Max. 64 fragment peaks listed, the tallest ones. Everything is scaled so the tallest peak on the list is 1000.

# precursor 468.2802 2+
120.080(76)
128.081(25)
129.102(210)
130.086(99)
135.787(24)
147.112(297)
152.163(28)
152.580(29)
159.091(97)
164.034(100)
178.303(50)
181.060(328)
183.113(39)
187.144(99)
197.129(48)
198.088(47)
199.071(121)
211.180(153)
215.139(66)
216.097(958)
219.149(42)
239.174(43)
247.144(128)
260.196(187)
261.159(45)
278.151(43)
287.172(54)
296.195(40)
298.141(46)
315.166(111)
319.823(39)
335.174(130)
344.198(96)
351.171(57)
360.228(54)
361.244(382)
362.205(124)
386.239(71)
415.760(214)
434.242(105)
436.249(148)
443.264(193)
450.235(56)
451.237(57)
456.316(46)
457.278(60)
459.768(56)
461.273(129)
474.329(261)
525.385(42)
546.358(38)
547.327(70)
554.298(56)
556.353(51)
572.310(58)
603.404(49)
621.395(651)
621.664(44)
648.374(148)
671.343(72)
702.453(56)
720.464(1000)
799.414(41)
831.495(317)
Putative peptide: SQFVITLK
How sure: 65%
Other candidates: SQVFITLK 35%
The peaks leave doubt about the order of one residue pair.
Matched peaks (best match): 720.464 = y6, 216.097 = b2, 361.244 = y3, 831.495 = y7-NH3, 147.112 = y1, 474.329 = y4, 415.760 = y7-H2O^2+, 129.102 = y1-H2O, 260.196 = y2, 335.174 = a3, 461.273 = internal FVIT, 247.144 = internal FV, 199.071 = b2-NH3, 130.086 = y1-NH3, 187.144 = internal IT-CO, 120.080 = immonium F, 215.139 = internal IT, 459.768 = precursor-NH3^2+, 702.453 = y6-H2O, 360.228 = internal FVI, 197.129 = internal IT-H2O, 198.088 = b2-H2O, 456.316 = y4-H2O, 219.149 = internal FV-CO

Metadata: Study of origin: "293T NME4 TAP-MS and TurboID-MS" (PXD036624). Sample from Homo sapiens. Sample conditions: strain: HEK293T; material: cells; treatment: bait: NME4. The peptides result from digestion with trypsin. Peptides were fragmented with HCD and the spectra were recorded on Q Exactive HF.